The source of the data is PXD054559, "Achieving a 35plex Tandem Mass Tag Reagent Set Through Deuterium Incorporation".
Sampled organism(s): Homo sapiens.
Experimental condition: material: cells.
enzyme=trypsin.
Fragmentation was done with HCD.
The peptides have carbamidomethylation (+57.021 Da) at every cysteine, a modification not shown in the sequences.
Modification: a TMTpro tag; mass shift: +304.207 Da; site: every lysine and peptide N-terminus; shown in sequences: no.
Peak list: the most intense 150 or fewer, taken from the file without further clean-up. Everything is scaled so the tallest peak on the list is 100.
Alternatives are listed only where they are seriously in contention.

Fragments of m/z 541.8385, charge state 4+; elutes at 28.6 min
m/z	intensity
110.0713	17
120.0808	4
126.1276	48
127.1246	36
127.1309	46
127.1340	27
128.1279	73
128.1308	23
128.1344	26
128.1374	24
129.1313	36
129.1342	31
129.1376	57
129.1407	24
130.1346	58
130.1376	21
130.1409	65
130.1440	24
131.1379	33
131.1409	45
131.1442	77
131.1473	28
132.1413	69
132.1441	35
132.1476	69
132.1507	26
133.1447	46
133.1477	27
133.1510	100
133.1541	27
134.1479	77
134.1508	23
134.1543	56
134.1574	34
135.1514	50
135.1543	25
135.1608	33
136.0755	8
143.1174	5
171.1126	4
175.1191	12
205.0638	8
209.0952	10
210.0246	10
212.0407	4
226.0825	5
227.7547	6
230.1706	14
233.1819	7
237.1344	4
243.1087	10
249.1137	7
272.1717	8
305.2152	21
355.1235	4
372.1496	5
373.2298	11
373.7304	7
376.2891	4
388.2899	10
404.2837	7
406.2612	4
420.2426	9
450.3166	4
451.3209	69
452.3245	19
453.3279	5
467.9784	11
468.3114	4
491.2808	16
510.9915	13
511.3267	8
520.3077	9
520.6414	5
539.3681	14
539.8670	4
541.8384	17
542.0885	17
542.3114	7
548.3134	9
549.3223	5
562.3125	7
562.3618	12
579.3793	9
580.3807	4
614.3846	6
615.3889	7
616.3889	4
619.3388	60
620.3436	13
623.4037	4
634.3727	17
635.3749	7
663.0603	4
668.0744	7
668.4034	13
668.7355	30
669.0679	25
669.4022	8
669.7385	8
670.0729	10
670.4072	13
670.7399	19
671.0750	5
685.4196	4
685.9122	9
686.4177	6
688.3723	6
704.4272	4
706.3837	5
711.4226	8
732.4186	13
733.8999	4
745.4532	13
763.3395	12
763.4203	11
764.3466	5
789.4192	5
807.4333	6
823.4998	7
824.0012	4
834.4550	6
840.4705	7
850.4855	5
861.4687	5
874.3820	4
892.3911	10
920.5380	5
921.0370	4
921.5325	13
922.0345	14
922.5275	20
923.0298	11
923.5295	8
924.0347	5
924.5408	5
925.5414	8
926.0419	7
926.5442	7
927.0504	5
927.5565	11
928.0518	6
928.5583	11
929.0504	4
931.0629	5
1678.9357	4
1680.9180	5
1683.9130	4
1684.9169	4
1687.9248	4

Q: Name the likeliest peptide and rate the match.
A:
1. TLDEAPRPPKK, 99%

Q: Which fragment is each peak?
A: {"451.3209": "y1", "539.3681": "y4++", "467.9784": "y7+++", "510.9915": "y8+++", "823.4998": "y9++", "406.2612": "b1", "634.3727": "b3", "763.4203": "b4", "834.4550": "b5", "541.8384": "prec++++", "305.2152": "intact tag", "126.1276": "reporter", "127.1246": "reporter", "127.1309": "reporter", "127.1340": "reporter", "128.1279": "reporter", "128.1308": "reporter", "128.1344": "reporter", "128.1374": "reporter", "129.1313": "reporter", "129.1342": "reporter", "129.1376": "reporter", "129.1407": "reporter", "130.1346": "reporter", "130.1376": "reporter", "130.1409": "reporter", "130.1440": "reporter", "131.1379": "reporter", "131.1409": "reporter", "131.1442": "reporter", "131.1473": "reporter", "132.1413": "reporter", "132.1441": "reporter", "132.1476": "reporter", "132.1507": "reporter", "133.1447": "reporter", "133.1477": "reporter", "133.1510": "reporter", "133.1541": "reporter", "134.1479": "reporter", "134.1508": "reporter", "134.1543": "reporter", "134.1574": "reporter", "135.1514": "reporter", "135.1543": "reporter", "135.1608": "reporter", "452.3245": "y1 M+1", "453.3279": "y1 M+2", "468.3114": "y7+++ M+1", "511.3267": "y8+++ M+1", "539.8670": "y4++ M+1", "542.0885": "prec++++ M+1", "635.3749": "b3 M+1", "824.0012": "y9++ M+1"}

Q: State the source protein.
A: Misshapen-like kinase 1 (MINK1, Q8N4C8), residues 809 to 819.